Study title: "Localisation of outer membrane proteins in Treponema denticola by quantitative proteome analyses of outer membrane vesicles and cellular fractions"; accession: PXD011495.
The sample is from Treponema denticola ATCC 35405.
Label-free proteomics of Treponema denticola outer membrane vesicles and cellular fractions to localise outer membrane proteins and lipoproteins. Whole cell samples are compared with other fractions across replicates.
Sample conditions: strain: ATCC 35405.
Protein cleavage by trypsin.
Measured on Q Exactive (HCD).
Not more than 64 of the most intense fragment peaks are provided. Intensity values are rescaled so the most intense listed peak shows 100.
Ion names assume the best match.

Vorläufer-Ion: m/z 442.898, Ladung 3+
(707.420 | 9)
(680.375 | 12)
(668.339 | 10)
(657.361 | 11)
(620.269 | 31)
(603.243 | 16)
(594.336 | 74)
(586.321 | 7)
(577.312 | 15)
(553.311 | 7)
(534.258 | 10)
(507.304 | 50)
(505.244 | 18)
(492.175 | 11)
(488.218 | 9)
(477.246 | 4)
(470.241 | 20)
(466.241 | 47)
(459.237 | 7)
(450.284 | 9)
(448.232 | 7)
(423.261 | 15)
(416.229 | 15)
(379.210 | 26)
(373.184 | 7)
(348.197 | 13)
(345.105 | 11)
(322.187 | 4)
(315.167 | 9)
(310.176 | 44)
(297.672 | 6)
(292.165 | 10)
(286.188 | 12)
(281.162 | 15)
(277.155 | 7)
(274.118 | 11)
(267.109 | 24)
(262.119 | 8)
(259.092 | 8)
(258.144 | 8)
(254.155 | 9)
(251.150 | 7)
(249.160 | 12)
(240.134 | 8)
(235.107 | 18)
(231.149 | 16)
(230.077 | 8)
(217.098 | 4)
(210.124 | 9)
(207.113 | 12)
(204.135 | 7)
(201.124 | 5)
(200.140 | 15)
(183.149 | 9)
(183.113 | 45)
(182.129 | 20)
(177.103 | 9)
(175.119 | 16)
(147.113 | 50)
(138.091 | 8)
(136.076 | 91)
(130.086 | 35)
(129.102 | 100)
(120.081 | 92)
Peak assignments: [(120.08, "imm. F"), (129.10, "y1-H2O"), (130.09, "y1-NH3"), (147.11, "y1"), (240.13, "int LSG-H2O"), (254.16, "y4^2"), (258.14, "int LSG"), (286.19, "y2-NH3"), (297.67, "y5^2"), (345.11, "int NDD"), (373.18, "b3-NH3"), (448.23, "int SGFR"), (450.28, "y3"), (477.25, "a4"), (488.22, "b4-NH3"), (492.18, "int FNDD"), (505.24, "b4"), (507.30, "y4"), (577.31, "y5-NH3"), (594.34, "y5"), (603.24, "b5-NH3"), (620.27, "b5"), (707.42, "y6")]
Shortlist:
1) KFNDDLSGFRK (confidence 99%)
Intensity explained: 48%
Cleavages seen: 6 of 10
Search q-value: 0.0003
Order not shown by the fragments: K1-D4, F9-R10